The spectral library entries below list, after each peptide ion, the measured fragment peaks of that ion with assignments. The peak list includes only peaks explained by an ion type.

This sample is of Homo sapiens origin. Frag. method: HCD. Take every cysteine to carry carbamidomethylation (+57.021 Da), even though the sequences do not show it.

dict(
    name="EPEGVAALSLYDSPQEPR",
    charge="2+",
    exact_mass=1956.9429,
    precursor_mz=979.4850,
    x=[187.072, 209.093, 227.103, 272.172, 284.127, 338.135, 383.193, 395.157, 401.215, 413.168, 454.228, 484.242, 494.226, 512.237, 525.268, 565.263, 583.275, 626.326, 636.300, 654.312, 713.359, 749.383, 767.395, 828.386, 836.417, 991.449, 1104.535, 1173.567, 1191.568, 1304.652, 1375.690, 1446.727, 1602.821],
    height=[175, 183, 63, 398, 55, 178, 113, 341, 50, 53, 56, 120, 791, 137, 55, 685, 102, 331, 400, 177, 835, 91, 100, 292, 64, 543, 341, 56, 999, 602, 530, 633, 59],
    ann=["internal-EG", "b2-H2O", "b2", "y2", "internal-PEG", "b3-H2O", "internal-PEGV", "b4-H2O", "y3", "b4", "internal-PEGVA", "a5", "b5-H2O", "b5", "internal-PEGVAA", "b6-H2O", "b6", "y5", "b7-H2O", "b7", "y6", "b8-H2O", "b8", "y7", "b9-H2O", "y8", "y9", "y10-H2O", "y10", "y11", "y12", "y13", "y15"]
)
Confidence in the match: 99%

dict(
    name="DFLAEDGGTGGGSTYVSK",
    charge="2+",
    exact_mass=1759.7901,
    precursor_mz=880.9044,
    x=[120.081, 129.102, 130.087, 136.076, 147.113, 185.129, 187.108, 201.087, 234.145, 235.108, 263.103, 314.170, 316.113, 333.214, 376.187, 447.224, 496.277, 597.325, 741.377, 855.422, 956.469, 1013.492, 1070.512, 1185.539, 1296.575, 1314.583, 1385.619],
    height=[65, 150, 81, 167, 158, 95, 103, 79, 348, 519, 999, 53, 60, 132, 564, 182, 112, 59, 63, 287, 131, 142, 333, 398, 93, 312, 272],
    ann=["F immonium", "y1-H2O", "y1-NH3", "Y immonium", "y1", "internal-LA", "internal-VS", "internal-AE", "y2", "a2", "b2", "internal-LAE", "internal-AED", "y3", "b3", "b4", "y4", "y5", "y7", "y9", "y10", "y11", "y12", "y13", "y14-H2O", "y14", "y15"]
)
Confidence in the match: 99%

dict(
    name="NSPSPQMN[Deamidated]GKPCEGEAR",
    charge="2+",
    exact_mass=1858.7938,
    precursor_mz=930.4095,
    x=[101.072, 157.098, 167.082, 174.088, 175.120, 185.093, 198.124, 202.083, 226.120, 246.157, 281.125, 282.109, 299.136, 357.161, 368.158, 386.168, 410.205, 432.222, 472.188, 561.264, 656.273, 657.308, 801.323, 818.351, 946.445, 1003.466, 1100.490, 1101.474, 1118.494, 1249.536, 1474.646],
    height=[48, 201, 107, 212, 163, 286, 125, 177, 757, 344, 92, 62, 101, 165, 58, 53, 138, 228, 295, 46, 55, 114, 64, 999, 90, 944, 50, 54, 546, 223, 89],
    ann=["Q immonium", "internal-SP-CO", "internal-SP-H2O", "a2", "y1", "internal-SP", "internal-PQ-CO", "b2", "internal-PQ", "y2", "b3-H2O", "b3-NH3", "b3", "internal-PQM", "b4-H2O", "b4", "internal-PSPQ", "y4", "internal-PQMN[Deamidated]", "y5", "internal-PSPQMN[Deamidated]", "internal-PQMN[Deamidated]GK", "y7-NH3", "y7", "y8", "y9", "y10-H2O", "y10-NH3", "y10", "y11", "y13"]
)
Confidence in the match: 99%

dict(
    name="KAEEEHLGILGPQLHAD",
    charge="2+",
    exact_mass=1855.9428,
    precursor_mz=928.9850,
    x=[110.072, 209.103, 251.150, 342.141, 455.226, 458.225, 587.268, 680.338, 696.332, 701.871, 724.327, 737.359, 758.413, 809.418, 826.943, 829.415, 837.412, 850.444, 862.462, 864.934, 894.434, 919.976, 920.475, 1007.519, 1020.549, 1120.601, 1133.634, 1177.625, 1270.692, 1402.733, 1515.823],
    height=[739, 197, 142, 999, 192, 101, 183, 254, 108, 303, 317, 576, 223, 146, 622, 96, 576, 408, 499, 131, 148, 222, 349, 435, 567, 502, 227, 208, 213, 162, 379],
    ann=["H immonium", "internal-HA", "internal-HL", "y3", "y4", "b4", "b5", "y6", "a6", "b13(2+)", "b6", "y7", "b14(2+)", "a7", "b15(2+)", "y15(2+)", "b7", "y8", "b16(2+)", "y16(2+)", "b8", "parent-H2O(2+)", "parent-NH3(2+)", "b9", "y10", "b10", "y11", "b11", "y12", "b13", "b14"]
)
Confidence in the match: 99%

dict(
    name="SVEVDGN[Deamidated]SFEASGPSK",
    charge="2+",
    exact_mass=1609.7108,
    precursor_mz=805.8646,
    x=[102.055, 120.082, 129.102, 147.113, 159.113, 187.108, 201.124, 211.108, 229.118, 316.150, 388.218, 475.252, 546.289, 648.290, 675.329, 822.402, 909.431, 1024.449, 1081.480, 1196.508, 1295.561],
    height=[127, 146, 169, 107, 999, 975, 344, 105, 153, 905, 218, 272, 240, 126, 99, 208, 205, 171, 223, 653, 128],
    ann=["E immonium", "F immonium", "y1-H2O", "y1", "a2", "b2", "internal-VE-CO", "internal-VE-H2O", "internal-VE", "b3", "y4", "y5", "y6", "y13(2+)", "y7", "y8", "y9", "y10", "y11", "y12", "y13"]
)
Confidence in the match: 99%